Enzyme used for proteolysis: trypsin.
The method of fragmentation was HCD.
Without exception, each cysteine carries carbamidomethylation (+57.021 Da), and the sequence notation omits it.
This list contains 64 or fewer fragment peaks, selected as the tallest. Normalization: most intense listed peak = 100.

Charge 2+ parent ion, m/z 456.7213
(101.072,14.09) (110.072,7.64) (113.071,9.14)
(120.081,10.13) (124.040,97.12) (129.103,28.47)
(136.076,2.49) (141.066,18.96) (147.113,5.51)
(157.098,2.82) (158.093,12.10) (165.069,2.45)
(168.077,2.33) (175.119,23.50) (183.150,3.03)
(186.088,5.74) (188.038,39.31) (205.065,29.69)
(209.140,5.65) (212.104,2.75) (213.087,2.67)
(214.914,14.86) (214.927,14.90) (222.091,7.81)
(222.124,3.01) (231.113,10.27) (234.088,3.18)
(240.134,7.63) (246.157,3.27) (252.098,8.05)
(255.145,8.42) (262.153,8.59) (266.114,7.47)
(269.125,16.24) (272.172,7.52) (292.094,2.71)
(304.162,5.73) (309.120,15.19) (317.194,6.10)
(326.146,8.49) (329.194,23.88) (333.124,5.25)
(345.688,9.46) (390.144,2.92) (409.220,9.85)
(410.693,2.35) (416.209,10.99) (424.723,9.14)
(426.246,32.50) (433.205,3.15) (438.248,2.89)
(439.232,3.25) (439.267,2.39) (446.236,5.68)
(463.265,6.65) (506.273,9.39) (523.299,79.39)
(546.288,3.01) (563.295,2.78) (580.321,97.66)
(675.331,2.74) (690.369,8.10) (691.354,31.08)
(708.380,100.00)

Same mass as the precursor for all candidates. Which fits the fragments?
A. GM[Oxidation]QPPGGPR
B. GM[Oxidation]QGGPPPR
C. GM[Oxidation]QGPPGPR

(C)
b and y ion matches: 7 for A, 9 for B and 11 for C.

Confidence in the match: almost certain
Peaks accounted for: 101.07 [imm Q]; 141.07 [b2-CH4SO]; 158.09 [y1-NH3]; 175.12 [y1]; 186.09 [int(QG)]; 205.07 [b2]; 255.15 [y2-NH3]; 262.15 [y5++]; 269.13 [b3-CH4SO]; 272.17 [y2]; 326.15 [b4-CH4SO]; 329.19 [y3]; 333.12 [b3]; 390.14 [b4]; 409.22 [y4-NH3]; 424.72 [parent-CH4SO++]; 426.25 [y4]; 506.27 [y5-NH3]; 523.30 [y5]; 563.30 [y6-NH3]; 580.32 [y6]; 691.35 [y7-NH3]; 708.38 [y7]